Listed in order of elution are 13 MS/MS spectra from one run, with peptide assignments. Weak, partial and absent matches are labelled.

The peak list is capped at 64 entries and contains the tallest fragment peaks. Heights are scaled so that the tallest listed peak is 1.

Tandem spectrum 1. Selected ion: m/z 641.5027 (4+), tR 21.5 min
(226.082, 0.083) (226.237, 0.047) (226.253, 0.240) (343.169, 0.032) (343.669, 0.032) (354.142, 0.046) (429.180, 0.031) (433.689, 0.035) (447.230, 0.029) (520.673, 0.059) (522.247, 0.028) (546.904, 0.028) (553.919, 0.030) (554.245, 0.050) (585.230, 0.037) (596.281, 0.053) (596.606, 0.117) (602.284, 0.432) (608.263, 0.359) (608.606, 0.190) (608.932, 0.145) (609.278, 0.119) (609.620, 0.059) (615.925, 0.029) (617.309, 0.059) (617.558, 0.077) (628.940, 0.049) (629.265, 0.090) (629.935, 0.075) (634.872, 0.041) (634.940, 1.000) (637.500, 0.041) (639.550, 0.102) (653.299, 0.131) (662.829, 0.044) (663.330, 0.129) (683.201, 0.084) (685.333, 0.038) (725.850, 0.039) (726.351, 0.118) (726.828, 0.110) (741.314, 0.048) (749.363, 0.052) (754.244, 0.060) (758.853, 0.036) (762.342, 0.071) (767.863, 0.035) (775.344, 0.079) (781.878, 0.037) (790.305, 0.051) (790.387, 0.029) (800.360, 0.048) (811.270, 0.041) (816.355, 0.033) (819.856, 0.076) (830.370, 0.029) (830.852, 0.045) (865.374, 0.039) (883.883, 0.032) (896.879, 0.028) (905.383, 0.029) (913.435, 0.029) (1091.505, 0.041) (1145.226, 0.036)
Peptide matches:
1) DRS[Phospho]EDAGNDAM[Oxidation]DVDDEQQSNKK (highly likely)
Matched intensity: 14%; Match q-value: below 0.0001; Residues the ladder does not order: D1-D5, D12-V13, D14-K22
Matched peaks: y11^2+ at 653.30, y12^2+ at 726.83, b5 at 683.20, y14^2+ at 819.86, y13^2+ at 762.34, b6 at 754.24, b9^2+ at 520.67, b7 at 811.27, y9 at 1091.51, b5-H3PO4 at 585.23, y16^2+ at 905.38, y16-NH3^2+ at 896.88, y14^3+ at 546.90

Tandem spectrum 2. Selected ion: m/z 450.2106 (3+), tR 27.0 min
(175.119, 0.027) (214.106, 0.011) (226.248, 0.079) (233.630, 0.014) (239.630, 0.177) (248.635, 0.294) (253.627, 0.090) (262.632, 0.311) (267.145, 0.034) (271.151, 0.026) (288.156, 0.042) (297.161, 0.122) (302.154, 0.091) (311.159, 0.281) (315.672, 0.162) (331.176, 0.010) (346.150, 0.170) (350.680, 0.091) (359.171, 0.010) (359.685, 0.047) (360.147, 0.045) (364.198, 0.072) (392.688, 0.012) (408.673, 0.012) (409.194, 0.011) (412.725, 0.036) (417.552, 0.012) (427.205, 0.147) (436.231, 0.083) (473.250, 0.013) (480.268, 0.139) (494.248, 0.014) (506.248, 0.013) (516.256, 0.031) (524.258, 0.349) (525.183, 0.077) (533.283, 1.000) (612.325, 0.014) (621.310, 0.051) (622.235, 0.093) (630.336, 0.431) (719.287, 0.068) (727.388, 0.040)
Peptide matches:
1) NRSS[Phospho]PPPPGGFR (about even)
2) NRS[Phospho]SPPPPGGFR (about even)
These differ only in where the modification sits.
Matched peaks (top candidate): y5 at 533.28, y6 at 630.34, b5-H3PO4 at 524.26, b5-H3PO4^2+ at 262.63, b6-H3PO4^2+ at 311.16, y6^2+ at 315.67, b4-H3PO4 at 427.21, b5 at 622.24, y4 at 436.23, b4 at 525.18, y7^2+ at 364.20, b6 at 719.29, b6-H3PO4 at 621.31, b7-H3PO4^2+ at 359.69, b6^2+ at 360.15, y7 at 727.39, y8^2+ at 412.73, y5^2+ at 267.15, y5-NH3 at 516.26, y1 at 175.12, b2 at 271.15, p-H3PO4^3+ at 417.55, b7^2+ at 408.67, b4-H3PO4^2+ at 214.11, int(PGGF) at 359.17

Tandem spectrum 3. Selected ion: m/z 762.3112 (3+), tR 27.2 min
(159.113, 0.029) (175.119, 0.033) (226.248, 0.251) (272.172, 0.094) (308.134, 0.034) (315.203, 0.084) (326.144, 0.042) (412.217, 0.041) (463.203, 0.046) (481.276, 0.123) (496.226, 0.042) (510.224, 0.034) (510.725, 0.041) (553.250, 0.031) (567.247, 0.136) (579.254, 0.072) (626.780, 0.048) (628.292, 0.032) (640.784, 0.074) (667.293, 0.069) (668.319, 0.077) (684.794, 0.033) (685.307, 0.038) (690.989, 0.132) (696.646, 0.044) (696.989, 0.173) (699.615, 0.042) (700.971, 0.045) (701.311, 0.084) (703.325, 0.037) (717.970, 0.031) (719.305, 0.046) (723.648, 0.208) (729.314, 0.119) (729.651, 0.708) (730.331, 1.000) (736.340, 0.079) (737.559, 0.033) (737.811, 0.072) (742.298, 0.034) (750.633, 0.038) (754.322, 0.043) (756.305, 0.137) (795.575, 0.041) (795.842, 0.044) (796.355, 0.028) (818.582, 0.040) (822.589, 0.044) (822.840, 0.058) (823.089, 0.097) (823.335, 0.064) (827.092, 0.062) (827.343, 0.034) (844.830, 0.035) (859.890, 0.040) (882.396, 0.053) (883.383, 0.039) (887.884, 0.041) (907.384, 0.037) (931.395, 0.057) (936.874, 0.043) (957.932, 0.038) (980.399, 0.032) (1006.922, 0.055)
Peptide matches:
1) TSHHYQQHNFSSAT[Phospho]PS[Phospho]PAK (about even)
2) TSHHYQQHNFSS[Phospho]ATPS[Phospho]PAK (less likely)
3) TSHHYQQHNFS[Phospho]SATPS[Phospho]PAK (less likely)
These differ only in where the modification sits.
Matched peaks (top candidate): p-H3PO4^3+ at 729.65, p-H2O^3+ at 756.31, b9^2+ at 567.25, y5-H3PO4 at 481.28, y3 at 315.20, b10^2+ at 640.78, y5 at 579.25, y16-H3PO4^2+ at 931.40, b7 at 882.40, b12-NH3^2+ at 719.31, b4 at 463.20, b16-H3PO4^2+ at 936.87, b6 at 754.32, y17^3+ at 699.62, b3 at 326.14, b8^2+ isotope at 510.73, y9-H3PO4 at 907.38, b14-H2O^2+ at 844.83, b3-H2O at 308.13, b8^2+ at 510.22, y16^2+ at 980.40

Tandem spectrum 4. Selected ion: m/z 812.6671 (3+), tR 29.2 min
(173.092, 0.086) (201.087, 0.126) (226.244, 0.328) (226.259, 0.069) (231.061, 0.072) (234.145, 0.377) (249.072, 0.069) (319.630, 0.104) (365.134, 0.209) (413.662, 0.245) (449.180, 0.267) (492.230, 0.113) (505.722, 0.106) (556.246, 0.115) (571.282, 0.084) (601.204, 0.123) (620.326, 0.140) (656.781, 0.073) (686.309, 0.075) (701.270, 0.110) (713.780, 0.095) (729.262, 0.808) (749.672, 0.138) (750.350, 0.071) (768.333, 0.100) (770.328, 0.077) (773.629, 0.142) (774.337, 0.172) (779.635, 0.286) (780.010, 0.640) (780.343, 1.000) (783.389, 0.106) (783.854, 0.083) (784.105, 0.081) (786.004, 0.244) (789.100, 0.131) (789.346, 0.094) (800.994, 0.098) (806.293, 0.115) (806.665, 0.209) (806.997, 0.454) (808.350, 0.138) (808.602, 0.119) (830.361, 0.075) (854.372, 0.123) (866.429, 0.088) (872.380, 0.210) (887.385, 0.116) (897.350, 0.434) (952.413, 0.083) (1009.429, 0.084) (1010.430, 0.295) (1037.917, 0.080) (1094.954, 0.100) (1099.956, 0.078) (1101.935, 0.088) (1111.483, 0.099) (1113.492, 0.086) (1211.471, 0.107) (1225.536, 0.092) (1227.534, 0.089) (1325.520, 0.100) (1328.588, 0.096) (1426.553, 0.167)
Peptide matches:
1) VAAM[Oxidation]QHENAY[Phospho]NTTKS[Phospho]DTNHK (about even)
2) VAAM[Oxidation]QHENAY[Phospho]NTTKSDT[Phospho]NHK (less likely)
These differ only in where the modification sits.
Matched peaks (top candidate): p-H3PO4^3+ isotope at 780.34, p-H3PO4^3+ at 780.01, p-NH3^3+ at 807.00, y8 at 1010.43, p-H2O^3+ at 806.67, b12 at 1426.55, y9^2+ at 556.25, b10 at 1211.47, y8^2+ at 505.72, y9 at 1111.48, b12^2+ at 713.78, y10 at 1225.54

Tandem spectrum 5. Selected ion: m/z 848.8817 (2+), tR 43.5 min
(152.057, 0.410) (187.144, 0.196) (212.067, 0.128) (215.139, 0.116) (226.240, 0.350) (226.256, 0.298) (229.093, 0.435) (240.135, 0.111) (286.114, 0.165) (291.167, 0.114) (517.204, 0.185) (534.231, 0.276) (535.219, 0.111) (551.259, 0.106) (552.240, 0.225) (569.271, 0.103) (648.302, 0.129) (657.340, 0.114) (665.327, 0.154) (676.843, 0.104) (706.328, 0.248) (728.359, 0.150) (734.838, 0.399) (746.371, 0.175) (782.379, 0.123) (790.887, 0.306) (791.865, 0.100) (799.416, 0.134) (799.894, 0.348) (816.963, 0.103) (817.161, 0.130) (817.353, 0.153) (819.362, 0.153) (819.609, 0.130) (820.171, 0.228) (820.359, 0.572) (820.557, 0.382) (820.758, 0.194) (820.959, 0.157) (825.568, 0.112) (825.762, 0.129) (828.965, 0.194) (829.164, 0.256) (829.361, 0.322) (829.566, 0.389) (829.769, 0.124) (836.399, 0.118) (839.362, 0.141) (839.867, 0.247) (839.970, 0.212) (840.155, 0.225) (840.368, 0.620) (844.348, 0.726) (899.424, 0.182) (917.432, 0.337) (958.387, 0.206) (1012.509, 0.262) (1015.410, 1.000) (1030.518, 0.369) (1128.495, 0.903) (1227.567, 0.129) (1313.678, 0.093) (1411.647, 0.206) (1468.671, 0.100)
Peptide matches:
1) NNGPSVLGNPTTSS[Phospho]GSK (about even)
2) NNGPSVLGNPTTS[Phospho]SGSK (less likely)
3) NNGPSVLGNPTT[Phospho]SSGSK (less likely)
4) NNGPSVLGNPTTSSGS[Phospho]K (less likely)
These differ only in where the modification sits.
Matched peaks (top candidate): y10 at 1015.41, y11 at 1128.50, y8 at 844.35, p-NH3^2+ at 840.37, b2 at 229.09, y15^2+ at 734.84, y11-H3PO4 at 1030.52, p-H3PO4^2+ at 799.89, y10-H3PO4 at 917.43, y14^2+ at 706.33, b6-NH3 at 552.24, y9 at 958.39, y14 at 1411.65, y8-H3PO4 at 746.37, b3 at 286.11, b7-NH3 at 665.33, y12 at 1227.57, b2-NH3 at 212.07, b9-NH3 at 836.40, y3 at 291.17, y14-H3PO4^2+ at 657.34, b6-H2O at 551.26, b6 at 569.27, y15 at 1468.67, y16^2+ at 791.87, y14-H3PO4 at 1313.68

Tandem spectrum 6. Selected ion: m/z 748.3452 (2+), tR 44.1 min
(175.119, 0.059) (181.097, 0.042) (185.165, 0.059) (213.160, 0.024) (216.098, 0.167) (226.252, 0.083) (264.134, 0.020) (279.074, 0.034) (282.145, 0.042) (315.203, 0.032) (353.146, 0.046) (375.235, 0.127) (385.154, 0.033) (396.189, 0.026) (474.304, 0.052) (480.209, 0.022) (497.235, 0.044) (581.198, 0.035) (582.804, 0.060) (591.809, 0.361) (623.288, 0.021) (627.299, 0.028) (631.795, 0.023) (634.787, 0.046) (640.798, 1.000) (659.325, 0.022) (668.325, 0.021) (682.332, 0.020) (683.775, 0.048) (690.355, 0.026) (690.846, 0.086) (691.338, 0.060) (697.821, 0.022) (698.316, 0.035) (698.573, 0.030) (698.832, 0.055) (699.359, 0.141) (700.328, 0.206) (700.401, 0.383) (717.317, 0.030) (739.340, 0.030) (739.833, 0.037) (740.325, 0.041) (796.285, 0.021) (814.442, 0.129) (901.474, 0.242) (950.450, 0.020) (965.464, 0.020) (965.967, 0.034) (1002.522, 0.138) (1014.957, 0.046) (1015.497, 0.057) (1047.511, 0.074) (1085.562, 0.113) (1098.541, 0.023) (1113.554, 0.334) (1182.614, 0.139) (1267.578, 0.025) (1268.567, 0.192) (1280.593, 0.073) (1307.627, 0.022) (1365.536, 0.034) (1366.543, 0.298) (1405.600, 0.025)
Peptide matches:
1) TNPT[Phospho]TSNPEVSIR (almost certain)
Matched intensity: 59%; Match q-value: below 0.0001; Organism: Arabidopsis thaliana; Residues the ladder does not order: P3-T4, P8-E9, S11-I12
Matched peaks: y11^2+ at 640.80, y6 at 700.40, y11-H3PO4^2+ at 591.81, y8 at 901.47, b2 at 216.10, p-H3PO4^2+ at 699.36, y11-H3PO4 at 1182.61, y9 at 1002.52, y7 at 814.44, y3 at 375.24, y10-H3PO4 at 1085.56, y11 at 1280.59, y1 at 175.12, y4 at 474.30, b5-H3PO4 at 497.24, p-NH3^2+ at 739.83, int(PT[Phospho]TSN) at 581.20, b7-H3PO4 at 698.32, int(PT[Phospho]) at 279.07, p-H2O^2+ at 739.34, b4-H3PO4 at 396.19, y11-H2O^2+ at 631.80, y12^2+ at 697.82, b7 at 796.29

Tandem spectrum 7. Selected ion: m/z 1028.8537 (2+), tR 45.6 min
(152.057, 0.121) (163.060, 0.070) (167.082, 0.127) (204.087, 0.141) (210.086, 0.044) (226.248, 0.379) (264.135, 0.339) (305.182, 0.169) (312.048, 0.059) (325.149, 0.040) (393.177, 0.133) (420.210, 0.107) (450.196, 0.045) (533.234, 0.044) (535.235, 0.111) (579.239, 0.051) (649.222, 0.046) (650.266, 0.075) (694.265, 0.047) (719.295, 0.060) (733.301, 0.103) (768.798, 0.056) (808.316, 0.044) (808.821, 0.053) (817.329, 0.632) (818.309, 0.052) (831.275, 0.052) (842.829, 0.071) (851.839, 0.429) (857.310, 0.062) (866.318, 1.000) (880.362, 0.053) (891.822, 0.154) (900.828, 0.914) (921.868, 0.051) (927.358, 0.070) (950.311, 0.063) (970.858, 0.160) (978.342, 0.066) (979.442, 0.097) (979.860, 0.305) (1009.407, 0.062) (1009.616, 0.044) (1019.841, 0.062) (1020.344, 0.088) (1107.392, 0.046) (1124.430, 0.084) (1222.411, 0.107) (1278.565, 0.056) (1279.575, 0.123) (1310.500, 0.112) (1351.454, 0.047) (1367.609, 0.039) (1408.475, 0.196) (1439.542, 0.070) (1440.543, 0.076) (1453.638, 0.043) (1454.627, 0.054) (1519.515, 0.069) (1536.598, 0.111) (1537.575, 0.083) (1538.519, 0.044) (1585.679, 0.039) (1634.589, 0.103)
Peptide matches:
1) ASS[Phospho]PPEGEDEFT[Phospho]DDDGTK (highly likely)
2) AS[Phospho]SPPEGEDEFT[Phospho]DDDGTK (less likely)
These differ only in where the modification sits.
Matched intensity: 60%; Residues the ladder does not order: A1-S3, P5-E6, G16-K18
Matched peaks (top candidate): y15^2+ at 866.32, y16-H3PO4^2+ at 900.83, y15-H3PO4^2+ at 817.33, p-H3PO4^2+ at 979.86, y12 at 1408.48, y3 at 305.18, y12-H3PO4 at 1310.50, y5 at 535.24, y14-H3PO4 at 1536.60, y10 at 1222.41, y4 at 420.21, y14 at 1634.59, y7-H3PO4 at 733.30, p-NH3^2+ at 1020.34, y10-H3PO4 at 1124.43, y13-H3PO4 isotope at 1440.54, y6 at 650.27, y13-H3PO4 at 1439.54, y13-H2O at 1519.52, y8 at 978.34, b9 at 950.31, y15-H2O^2+ at 857.31, y9-H3PO4 at 1009.41, p-H2O^2+ at 1019.84, y14-H3PO4^2+ at 768.80, y8-H3PO4 at 880.36, y7 at 831.28, y11 at 1351.45, y9 at 1107.39, b6 at 649.22, b4-H3PO4 at 325.15

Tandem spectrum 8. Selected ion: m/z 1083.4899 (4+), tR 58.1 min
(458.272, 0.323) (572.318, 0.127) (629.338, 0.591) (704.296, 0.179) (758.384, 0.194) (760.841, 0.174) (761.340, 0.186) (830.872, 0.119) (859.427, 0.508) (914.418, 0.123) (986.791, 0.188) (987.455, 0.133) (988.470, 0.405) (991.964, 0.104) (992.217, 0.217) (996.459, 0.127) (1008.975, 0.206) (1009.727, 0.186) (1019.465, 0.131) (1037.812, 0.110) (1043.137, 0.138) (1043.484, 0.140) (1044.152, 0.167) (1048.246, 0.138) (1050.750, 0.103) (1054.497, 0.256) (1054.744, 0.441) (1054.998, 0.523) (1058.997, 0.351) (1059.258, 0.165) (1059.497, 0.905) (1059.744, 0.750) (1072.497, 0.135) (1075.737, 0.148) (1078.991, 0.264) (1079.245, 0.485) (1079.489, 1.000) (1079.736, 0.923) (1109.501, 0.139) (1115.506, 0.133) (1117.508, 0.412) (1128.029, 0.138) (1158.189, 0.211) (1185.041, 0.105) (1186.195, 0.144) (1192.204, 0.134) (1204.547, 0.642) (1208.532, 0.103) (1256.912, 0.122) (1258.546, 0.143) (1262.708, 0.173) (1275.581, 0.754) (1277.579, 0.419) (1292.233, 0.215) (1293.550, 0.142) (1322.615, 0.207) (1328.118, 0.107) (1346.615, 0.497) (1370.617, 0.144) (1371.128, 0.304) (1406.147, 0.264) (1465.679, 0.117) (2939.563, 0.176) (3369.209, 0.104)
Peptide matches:
1) VTS[Phospho]PVKDENQDNLASVGQDHGEDKNNLAASEETEGNPSVR (more likely than not)
2) VT[Phospho]SPVKDENQDNLASVGQDHGEDKNNLAASEETEGNPSVR (less likely)
These differ only in where the modification sits.
Matched peaks (top candidate): p-NH3^4+ isotope at 1079.49, p-NH3^4+ 2nd isotope at 1079.74, y12 at 1275.58, y11 at 1204.55, y6 at 629.34, y8 at 859.43, y13 at 1346.62, p-NH3^4+ at 1079.25, y24^2+ at 1277.58, y10 at 1117.51, y9 at 988.47, y20^2+ at 1059.00, y4 at 458.27, y26^2+ isotope at 1371.13, p-H2O^4+ at 1078.99, y27^2+ at 1406.15, b32^3+ at 1158.19, y7 at 758.38, b13^2+ isotope at 761.34, b12^2+ at 704.30, b13^2+ at 760.84, y26^2+ at 1370.62, b23^2+ at 1258.55, b11 at 1293.55, b29^3+ at 1043.14, b28^3+ at 1019.47, y5 at 572.32, b15-H2O^2+ at 830.87, y22^2+ at 1185.04

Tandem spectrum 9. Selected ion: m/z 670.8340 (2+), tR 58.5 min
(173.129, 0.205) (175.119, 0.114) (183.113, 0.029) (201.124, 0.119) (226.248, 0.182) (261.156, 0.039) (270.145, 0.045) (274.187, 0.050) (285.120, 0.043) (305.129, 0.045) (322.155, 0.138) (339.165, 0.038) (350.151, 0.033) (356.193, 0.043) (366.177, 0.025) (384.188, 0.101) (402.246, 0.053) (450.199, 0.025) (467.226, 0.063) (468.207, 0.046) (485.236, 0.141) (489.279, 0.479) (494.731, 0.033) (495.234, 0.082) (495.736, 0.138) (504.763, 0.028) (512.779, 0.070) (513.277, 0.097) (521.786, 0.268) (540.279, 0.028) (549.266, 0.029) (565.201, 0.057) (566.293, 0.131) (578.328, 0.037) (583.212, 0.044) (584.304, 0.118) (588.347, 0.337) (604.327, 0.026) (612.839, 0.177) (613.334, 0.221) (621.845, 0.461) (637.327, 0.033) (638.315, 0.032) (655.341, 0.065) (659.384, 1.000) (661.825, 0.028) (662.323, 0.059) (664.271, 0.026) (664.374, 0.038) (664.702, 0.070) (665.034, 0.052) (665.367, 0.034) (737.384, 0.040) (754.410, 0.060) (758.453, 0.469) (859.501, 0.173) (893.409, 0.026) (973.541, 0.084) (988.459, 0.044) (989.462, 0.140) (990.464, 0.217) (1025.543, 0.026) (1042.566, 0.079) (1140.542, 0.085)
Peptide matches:
1) SLS[Phospho]NTVAVSQVR (almost certain)
Matched intensity: 65%; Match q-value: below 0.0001; Residues the ladder does not order: S1-L2
Matched peaks: y6 at 659.38, y4 at 489.28, y7 at 758.45, p-H3PO4^2+ at 621.85, y5 at 588.35, y10-H3PO4^2+ at 521.79, a2 at 173.13, y8 at 859.50, b5-H3PO4 at 485.24, b2 at 201.12, b6-H3PO4 at 584.30, y1 at 175.12, b4-H3PO4 at 384.19, y10 at 1140.54, y9 at 973.54, y10-H3PO4 at 1042.57, b7-H3PO4 at 655.34, b8-H3PO4 at 754.41, p-NH3^2+ at 662.32, b5-H2O at 565.20, y3 at 402.25, y2 at 274.19, b3-H3PO4 at 270.15, b5 at 583.21, y11-H3PO4^2+ at 578.33, b2-H2O at 183.11, p-H2O^2+ at 661.83, b6-H2O at 664.27

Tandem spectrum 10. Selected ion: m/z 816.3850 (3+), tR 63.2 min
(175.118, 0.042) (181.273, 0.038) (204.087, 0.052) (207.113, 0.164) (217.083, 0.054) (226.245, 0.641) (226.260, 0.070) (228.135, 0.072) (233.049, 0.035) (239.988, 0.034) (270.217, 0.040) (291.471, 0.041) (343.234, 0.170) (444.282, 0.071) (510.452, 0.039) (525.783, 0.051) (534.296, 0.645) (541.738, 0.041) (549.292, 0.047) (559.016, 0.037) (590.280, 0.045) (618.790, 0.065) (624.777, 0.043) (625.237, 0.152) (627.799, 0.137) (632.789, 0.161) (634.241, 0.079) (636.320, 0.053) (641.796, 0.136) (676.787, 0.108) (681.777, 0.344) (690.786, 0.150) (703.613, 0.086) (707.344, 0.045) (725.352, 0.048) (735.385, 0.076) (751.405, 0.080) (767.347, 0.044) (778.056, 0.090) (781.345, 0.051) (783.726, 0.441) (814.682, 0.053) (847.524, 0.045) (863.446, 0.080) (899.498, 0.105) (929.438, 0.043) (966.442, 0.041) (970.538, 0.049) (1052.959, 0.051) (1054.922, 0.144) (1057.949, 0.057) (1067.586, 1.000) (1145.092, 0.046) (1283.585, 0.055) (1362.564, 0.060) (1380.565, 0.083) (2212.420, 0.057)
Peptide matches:
1) S[Phospho]FES[Phospho]PRKSTSIPANNNLTPVK (about even)
2) SFES[Phospho]PRKS[Phospho]TSIPANNNLTPVK (less likely)
3) S[Phospho]FESPRKS[Phospho]TSIPANNNLTPVK (less likely)
4) SFES[Phospho]PRKST[Phospho]SIPANNNLTPVK (less likely)
These differ only in where the modification sits.
Matched peaks (top candidate): y10 at 1067.59, y10^2+ at 534.30, p-H3PO4^3+ at 783.73, b11-H2O^2+ at 681.78, y3 at 343.23, b10-H2O^2+ at 625.24, b11^2+ at 690.79, b11-H3PO4^2+ at 641.80, y8 at 899.50, b11 at 1380.57, b10^2+ at 634.24, int(NL) at 228.14, y4 at 444.28, b11-H2O at 1362.56, y10-NH3^2+ at 525.78, b18^2+ at 1052.96, y9 at 970.54, b9-H3PO4^2+ at 541.74

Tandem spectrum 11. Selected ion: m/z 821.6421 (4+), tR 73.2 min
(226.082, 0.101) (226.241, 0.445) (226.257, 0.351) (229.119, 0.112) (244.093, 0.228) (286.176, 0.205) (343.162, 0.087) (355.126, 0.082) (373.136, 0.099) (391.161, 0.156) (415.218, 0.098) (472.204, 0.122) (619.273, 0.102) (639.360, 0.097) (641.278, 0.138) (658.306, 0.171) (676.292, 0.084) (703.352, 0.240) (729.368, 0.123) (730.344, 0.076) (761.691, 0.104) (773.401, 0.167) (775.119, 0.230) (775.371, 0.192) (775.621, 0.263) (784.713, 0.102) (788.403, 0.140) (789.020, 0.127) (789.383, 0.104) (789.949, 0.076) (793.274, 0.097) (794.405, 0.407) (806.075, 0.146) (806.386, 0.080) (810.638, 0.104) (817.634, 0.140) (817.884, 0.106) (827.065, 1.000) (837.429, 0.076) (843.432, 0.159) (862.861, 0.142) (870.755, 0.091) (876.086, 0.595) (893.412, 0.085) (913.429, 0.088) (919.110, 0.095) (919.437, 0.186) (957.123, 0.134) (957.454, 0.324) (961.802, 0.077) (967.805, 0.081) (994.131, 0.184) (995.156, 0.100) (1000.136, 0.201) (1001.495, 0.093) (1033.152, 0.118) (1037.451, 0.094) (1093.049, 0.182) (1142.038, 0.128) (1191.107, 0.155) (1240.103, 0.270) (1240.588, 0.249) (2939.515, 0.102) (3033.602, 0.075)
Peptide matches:
1) SVVENEFPVSNEM[Oxidation]ES[Phospho]SSHFVRPSKPLVR (less likely)
2) SVVENEFPVSNEM[Oxidation]ESS[Phospho]SHFVRPSKPLVR (less likely)
3) SVVENEFPVSNEM[Oxidation]ESSS[Phospho]HFVRPSKPLVR (less likely)
4) SVVENEFPVSNEM[Oxidation]ESSSHFVRPS[Phospho]KPLVR (less likely)
These differ only in where the modification sits.
Matched peaks (top candidate): y21^3+ at 827.07, y22^3+ at 876.09, y24^3+ isotope at 957.45, y21^2+ at 1240.10, y26^4+ 2nd isotope at 775.62, y26^4+ at 775.12, b3 at 286.18, y25^3+ at 1000.14, y26^4+ isotope at 775.37, y23^3+ isotope at 919.44, y19-H3PO4^2+ at 1093.05, b6 at 658.31, int(NEF) at 391.16, y21-H3PO4^2+ at 1191.11, b6-NH3 at 641.28, y24^3+ at 957.12, y19^2+ at 1142.04, int(VENE) at 472.20, y26^3+ at 1033.15, y19^3+ at 761.69, int(ENE) at 373.14, b4 at 415.22, y23^3+ at 919.11, b9 at 1001.50, int(VEN) at 343.16, int(ENE-H2O) at 355.13, y14-H3PO4^2+ at 789.95

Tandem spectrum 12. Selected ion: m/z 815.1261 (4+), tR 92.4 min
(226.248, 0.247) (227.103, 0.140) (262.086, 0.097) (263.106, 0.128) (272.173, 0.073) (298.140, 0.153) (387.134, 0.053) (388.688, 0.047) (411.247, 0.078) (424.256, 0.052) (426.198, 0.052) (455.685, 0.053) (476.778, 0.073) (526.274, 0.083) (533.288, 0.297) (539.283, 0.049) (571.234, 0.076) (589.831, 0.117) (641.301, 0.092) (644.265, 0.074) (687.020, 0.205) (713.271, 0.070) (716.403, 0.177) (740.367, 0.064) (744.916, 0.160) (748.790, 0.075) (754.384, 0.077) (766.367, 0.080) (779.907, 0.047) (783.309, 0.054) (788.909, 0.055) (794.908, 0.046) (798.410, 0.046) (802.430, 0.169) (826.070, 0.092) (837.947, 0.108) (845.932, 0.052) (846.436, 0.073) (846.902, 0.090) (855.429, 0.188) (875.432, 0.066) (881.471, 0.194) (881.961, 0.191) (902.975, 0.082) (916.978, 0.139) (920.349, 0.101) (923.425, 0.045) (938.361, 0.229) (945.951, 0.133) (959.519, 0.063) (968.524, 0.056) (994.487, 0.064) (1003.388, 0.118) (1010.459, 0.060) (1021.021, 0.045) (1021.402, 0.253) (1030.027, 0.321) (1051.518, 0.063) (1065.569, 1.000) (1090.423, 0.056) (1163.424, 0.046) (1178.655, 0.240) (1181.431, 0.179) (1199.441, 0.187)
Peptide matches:
1) ESDRSS[Phospho]PVTC[Carbamidomethyl]PEASADGPGVLPITIDDHVR (more likely than not)
2) ESDRS[Phospho]SPVTC[Carbamidomethyl]PEASADGPGVLPITIDDHVR (less likely)
3) ES[Phospho]DRSSPVTC[Carbamidomethyl]PEASADGPGVLPITIDDHVR (less likely)
These differ only in where the modification sits.
Matched peaks (top candidate): y9 at 1065.57, y20^2+ at 1030.03, y9^2+ at 533.29, b9-H2O at 1021.40, y10 at 1178.66, b8 at 938.36, y20^3+ at 687.02, y7 at 855.43, b10 at 1199.44, b10-H2O at 1181.43, y13^2+ at 716.40, y15^2+ at 802.43, y14^2+ at 744.92, int(PEA) at 298.14, int(PE) at 227.10, y18^2+ at 916.98, y10^2+ at 589.83, y16^2+ at 837.95, b8-H2O at 920.35, int(TC[Carbamidomethyl]) at 262.09, y5 at 641.30, y4 at 526.27, y3 at 411.25, y6 at 754.38, int(PEASAD) at 571.23, b13^2+ at 748.79, b6-H3PO4 at 644.27, b12^2+ at 713.27, y21^3+ at 740.37, y8 at 968.52, b14-H2O^2+ at 783.31, int(C[Carbamidomethyl]PE) at 387.13, y20-H2O^2+ at 1021.02

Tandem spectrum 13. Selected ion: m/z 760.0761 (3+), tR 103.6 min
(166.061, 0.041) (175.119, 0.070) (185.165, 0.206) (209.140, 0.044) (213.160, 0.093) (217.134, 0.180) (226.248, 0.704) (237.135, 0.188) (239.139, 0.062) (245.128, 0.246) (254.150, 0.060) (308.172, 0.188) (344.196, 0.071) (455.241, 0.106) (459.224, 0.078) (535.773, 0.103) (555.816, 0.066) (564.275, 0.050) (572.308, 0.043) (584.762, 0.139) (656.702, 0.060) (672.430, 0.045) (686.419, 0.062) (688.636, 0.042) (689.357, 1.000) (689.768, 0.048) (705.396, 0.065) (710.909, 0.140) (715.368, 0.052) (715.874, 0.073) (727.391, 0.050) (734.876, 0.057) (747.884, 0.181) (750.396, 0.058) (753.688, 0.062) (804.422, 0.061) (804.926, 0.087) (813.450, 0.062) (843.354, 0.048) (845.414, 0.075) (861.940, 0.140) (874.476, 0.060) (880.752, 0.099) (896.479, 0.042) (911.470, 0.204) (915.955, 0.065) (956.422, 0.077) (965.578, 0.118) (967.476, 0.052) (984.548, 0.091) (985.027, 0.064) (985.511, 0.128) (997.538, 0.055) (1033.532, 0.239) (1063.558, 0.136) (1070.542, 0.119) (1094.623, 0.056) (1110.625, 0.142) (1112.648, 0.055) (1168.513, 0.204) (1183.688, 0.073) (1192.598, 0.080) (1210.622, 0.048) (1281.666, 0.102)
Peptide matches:
1) VLPFVDISSKPQQS[Phospho]PTTLLK (highly likely)
Matched intensity: 37%; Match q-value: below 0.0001; Residues the ladder does not order: V1-L2, P3-F4, S8-K10, Q13-S14, P15-K20
Matched peaks: y18^3+ at 689.36, y18^2+ at 1033.53, a2 at 185.17, y16^2+ at 911.47, y13^2+ at 747.88, y15^2+ at 861.94, b2 at 213.16, y18-H3PO4^2+ at 984.55, y14^2+ isotope at 804.93, y10 at 1192.60, int(PFVD) at 459.22, b11 at 1183.69, int(PFV) at 344.20, y14^2+ at 804.42, y10-H3PO4 at 1094.62, y8 at 967.48, y6 at 672.43, int(PFVDI) at 572.31

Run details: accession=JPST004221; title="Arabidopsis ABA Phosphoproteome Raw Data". The sample analysed here came from Arabidopsis thaliana. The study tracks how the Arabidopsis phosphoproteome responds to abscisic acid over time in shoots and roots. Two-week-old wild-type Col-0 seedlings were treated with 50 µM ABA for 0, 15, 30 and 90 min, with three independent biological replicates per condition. Conditions of this sample: strain: Col-0; genotype: wild type; material: shoot; treatment: abscisic acid (ABA); dose: 50 µM; time: 90 min; extract: phosphopeptide enrichment (HAMMOC). Proteolytic enzyme: trypsin. How were the spectra acquired? On Q Exactive, using HCD.